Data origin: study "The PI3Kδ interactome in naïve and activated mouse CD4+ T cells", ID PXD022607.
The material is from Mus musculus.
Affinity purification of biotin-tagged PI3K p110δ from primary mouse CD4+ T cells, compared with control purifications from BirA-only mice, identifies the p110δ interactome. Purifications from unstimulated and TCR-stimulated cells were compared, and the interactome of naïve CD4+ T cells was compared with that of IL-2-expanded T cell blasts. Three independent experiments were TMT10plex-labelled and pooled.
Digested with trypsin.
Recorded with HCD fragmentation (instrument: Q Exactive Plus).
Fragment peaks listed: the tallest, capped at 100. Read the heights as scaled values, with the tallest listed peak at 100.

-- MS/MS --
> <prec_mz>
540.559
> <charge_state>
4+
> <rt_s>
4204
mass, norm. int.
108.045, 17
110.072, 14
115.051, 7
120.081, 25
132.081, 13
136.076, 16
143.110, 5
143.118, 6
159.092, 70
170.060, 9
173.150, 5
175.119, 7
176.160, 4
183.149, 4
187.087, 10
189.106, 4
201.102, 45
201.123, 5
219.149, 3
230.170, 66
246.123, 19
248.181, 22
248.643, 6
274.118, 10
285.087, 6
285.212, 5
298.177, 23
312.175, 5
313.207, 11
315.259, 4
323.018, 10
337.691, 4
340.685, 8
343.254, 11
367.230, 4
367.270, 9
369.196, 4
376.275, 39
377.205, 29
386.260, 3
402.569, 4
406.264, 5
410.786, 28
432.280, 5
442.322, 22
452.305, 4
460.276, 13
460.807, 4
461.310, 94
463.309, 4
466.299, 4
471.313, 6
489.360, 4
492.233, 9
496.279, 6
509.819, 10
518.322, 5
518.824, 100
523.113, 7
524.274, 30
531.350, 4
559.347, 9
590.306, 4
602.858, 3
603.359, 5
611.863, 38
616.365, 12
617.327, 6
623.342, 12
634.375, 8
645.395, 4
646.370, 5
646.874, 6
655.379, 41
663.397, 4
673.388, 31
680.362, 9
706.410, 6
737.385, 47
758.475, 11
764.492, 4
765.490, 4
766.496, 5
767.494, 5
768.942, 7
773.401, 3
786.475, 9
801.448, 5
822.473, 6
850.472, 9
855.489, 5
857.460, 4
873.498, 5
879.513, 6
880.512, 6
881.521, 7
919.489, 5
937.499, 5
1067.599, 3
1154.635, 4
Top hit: [+229.1629]-M[+15.9949]FVGGLSWDTSK[+229.1629]K[+229.1629]
P(correct): 99%
Not ruled out: none close
Mods: a TMT 6/10/11-plex tag on the N-terminus, oxidation on M1, a TMT 6/10/11-plex tag on K12 and a TMT 6/10/11-plex tag on K13 | Explained intensity: 64% | Bonds covered: 12 of 12 | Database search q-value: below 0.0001 | Species: Mus musculus | Precursor neutral mass: 2158.207 Da | Stretches of unproven order: none
Peak labels: 115.051 [internal-GG], 120.081 [imm. F], 159.092 [imm. W], 201.123 [internal-LS], 230.170 [intact tag], 246.123 [internal-SW-CO], 274.118 [internal-SW], 367.270 [y2^2], 376.275 [y1], 377.205 [b1], 410.786 [y3^2], 452.305 [y4-H2O^2], 460.276 [b2-CH4SO], 461.310 [y4^2], 496.279 [a2], 509.819 [y5-H2O^2], 518.824 [y5^2], 524.274 [b2], 559.347 [b3-CH4SO], 602.858 [y6-H2O^2], 603.359 [y6-H2O^2 M+1], 611.863 [y6^2], 616.365 [b4-CH4SO], 623.342 [b3], 646.370 [y7-H2O^2], 646.874 [y7-H2O^2 M+1], 655.379 [y7^2], 673.388 [b5-CH4SO], 680.362 [b4], 737.385 [b5], 768.942 [y10^2], 786.475 [b6-CH4SO], 822.473 [a6], 850.472 [b6], 873.498 [b7-CH4SO], 919.489 [b7-H2O], 937.499 [b7]